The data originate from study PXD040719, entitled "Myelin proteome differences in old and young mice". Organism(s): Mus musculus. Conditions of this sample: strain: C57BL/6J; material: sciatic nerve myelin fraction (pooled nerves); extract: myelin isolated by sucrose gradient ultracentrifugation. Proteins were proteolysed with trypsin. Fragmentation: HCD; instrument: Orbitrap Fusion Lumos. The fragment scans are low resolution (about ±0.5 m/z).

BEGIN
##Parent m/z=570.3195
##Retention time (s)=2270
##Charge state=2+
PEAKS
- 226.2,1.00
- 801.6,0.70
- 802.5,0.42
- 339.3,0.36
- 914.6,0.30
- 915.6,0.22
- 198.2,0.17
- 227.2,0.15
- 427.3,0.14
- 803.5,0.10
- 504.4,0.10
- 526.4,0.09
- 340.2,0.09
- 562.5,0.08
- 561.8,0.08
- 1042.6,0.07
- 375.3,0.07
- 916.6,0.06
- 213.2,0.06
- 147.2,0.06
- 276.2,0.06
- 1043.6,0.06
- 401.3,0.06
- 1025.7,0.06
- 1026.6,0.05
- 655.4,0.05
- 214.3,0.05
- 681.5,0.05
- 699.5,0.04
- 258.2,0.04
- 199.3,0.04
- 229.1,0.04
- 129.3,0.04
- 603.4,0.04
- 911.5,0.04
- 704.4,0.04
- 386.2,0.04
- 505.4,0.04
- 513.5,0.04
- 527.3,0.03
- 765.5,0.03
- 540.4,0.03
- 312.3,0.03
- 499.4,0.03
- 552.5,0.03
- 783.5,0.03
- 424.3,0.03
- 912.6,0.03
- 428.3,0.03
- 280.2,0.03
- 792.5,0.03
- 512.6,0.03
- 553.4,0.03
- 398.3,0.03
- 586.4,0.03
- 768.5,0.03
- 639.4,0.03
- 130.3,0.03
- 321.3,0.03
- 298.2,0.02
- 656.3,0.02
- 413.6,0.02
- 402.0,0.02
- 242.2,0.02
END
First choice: PQLPTVEVEK - 99%
Calculated monoisotopic mass: 1138.6234 Da
Precursor mass error: +0.9 ppm
Matched intensity: 68%
Bonds covered: 9 of 9
Source protein: Periaxin (Prx, O55103)
Position in protein: 854-863
Order taken from the database: none
Ion assignments: [(129.3, "y1-H2O"), (147.2, "y1"), (198.2, "a2"), (226.2, "b2"), (258.2, "y2-H2O"), (276.2, "y2"), (321.3, "b3-H2O"), (339.3, "b3"), (375.3, "y3"), (401.3, "y7++"), (504.4, "y4"), (505.4, "y4 isotope"), (586.4, "y5-NH3"), (603.4, "y5"), (704.4, "y6"), (765.5, "b7"), (783.5, "y7-H2O"), (801.6, "y7"), (802.5, "y7 isotope"), (914.6, "y8"), (915.6, "y8 isotope"), (1025.7, "y9-NH3"), (1042.6, "y9"), (1043.6, "y9 isotope")]